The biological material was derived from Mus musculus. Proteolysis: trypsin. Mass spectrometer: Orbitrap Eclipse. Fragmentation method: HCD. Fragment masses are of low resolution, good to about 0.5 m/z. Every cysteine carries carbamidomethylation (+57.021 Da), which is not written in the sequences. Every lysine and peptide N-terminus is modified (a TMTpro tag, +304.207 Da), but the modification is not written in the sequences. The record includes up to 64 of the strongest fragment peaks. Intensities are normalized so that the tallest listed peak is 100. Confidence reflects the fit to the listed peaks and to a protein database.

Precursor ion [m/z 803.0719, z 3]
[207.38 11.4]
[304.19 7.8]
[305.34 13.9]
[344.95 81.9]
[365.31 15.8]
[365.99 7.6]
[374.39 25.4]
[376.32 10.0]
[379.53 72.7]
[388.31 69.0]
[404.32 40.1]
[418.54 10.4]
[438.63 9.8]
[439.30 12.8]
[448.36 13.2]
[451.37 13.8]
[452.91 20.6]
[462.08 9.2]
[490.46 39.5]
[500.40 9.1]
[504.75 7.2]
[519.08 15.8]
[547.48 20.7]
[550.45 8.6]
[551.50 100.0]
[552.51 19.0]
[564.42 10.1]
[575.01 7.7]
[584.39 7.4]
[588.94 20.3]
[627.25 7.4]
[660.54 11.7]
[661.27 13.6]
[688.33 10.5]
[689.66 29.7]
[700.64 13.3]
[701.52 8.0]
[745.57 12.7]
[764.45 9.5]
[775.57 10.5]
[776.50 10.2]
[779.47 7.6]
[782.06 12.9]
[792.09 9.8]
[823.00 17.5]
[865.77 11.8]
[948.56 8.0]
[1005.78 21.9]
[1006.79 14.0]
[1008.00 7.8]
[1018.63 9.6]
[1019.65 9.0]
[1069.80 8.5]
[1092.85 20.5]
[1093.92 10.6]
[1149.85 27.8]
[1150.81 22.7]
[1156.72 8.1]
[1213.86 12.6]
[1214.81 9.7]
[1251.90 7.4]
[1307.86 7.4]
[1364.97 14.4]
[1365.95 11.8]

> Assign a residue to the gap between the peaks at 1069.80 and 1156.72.
Measured gap 86.92 versus residue mass 87.03: a match to serine (S).

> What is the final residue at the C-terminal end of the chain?
R, that is, arginine.

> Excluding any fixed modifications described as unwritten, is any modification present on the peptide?
Yes. Modification list: oxidation on M18.

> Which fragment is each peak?
* 304.19 = y2 +ER
* 451.37 = y3 +M(ox)
* 564.42 = y4 +L
* 764.45 = y6 +SL
* 1069.80 = y9 +GFT
* 1156.72 = y10 +S
* 1213.86 = y11 +G
* 404.32 = b1 +V
* 551.50 = b2 +F
* 688.33 = b3 +H
* 344.95 = b3++
* 775.57 = b4 +S
* 388.31 = b4++
* 462.08 = b5++ +F
* 490.46 = b6++ +G
* 519.08 = b7++ +G
* 1251.90 = b10 +GTG
* 379.53 = b4-H2O++
* 1018.63 = b7-H2O
* 689.66 = b12-H2O++
* 376.32 = a1
* 547.48 = b8++ or y4-NH3
* 660.54 = a3 or y5-NH3
* 865.77 = y7 or b15++
* 552.51 = b2 isotope
* 1214.81 = y11 isotope

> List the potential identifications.
VFHSFGGGTGSGFTSLLM(ox)ER
Confidence in the match: 0.99
Runners-up: nothing close

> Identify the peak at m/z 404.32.
The ion b1 gives the peak at m/z 404.32; it corresponds to the first residue (V), charge 1+.